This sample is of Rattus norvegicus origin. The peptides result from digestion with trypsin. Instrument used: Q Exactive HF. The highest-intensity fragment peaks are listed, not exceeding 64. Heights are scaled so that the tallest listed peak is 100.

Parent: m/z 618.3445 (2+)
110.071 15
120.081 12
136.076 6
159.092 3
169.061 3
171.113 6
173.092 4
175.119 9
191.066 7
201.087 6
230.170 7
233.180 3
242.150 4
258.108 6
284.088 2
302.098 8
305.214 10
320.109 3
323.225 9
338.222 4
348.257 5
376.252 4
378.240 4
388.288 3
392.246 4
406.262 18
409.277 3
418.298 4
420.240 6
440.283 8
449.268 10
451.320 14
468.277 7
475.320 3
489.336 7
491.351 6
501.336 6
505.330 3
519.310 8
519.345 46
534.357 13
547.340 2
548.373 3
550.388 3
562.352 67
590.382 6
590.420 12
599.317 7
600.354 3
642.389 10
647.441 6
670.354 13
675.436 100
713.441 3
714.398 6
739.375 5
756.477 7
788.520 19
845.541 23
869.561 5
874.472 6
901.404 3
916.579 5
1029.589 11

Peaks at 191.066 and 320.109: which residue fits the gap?
Subtraction gives 129.043, which matches the residue mass of glutamate (E) (129.043).

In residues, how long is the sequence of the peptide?
Length: 10 residues.

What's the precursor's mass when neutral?
1234.674 Da. Working: subtract the proton mass 1.00728 from the m/z, then multiply by 2.

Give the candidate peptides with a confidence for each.
[TMTpro]-SGIIIGAEGD
Match confidence: 0.99

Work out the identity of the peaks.
171.113: internal-GI; 173.092: internal-AE-CO; 191.066: y2+; 201.087: internal-AE; 242.150: internal-IGA; 258.108: internal-GAE; 302.098: y3-H2O+; 305.214: cleaved tag; 320.109: y3+; 392.246: b1+; 449.268: b2+; 534.357: a3+; 562.352: b3+; 647.441: a4+; 675.436: b4+; 788.520: b5+; 845.541: b6+; 916.579: b7+

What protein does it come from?
Sodium/calcium exchanger 2 (Slc8a2, P48768), residues 266 to 275.

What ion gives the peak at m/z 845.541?
m/z 845.541 is assigned as b6+, that is, the first 6 residues (SGIIIG), charge 1+.

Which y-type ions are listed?
y2 and y3.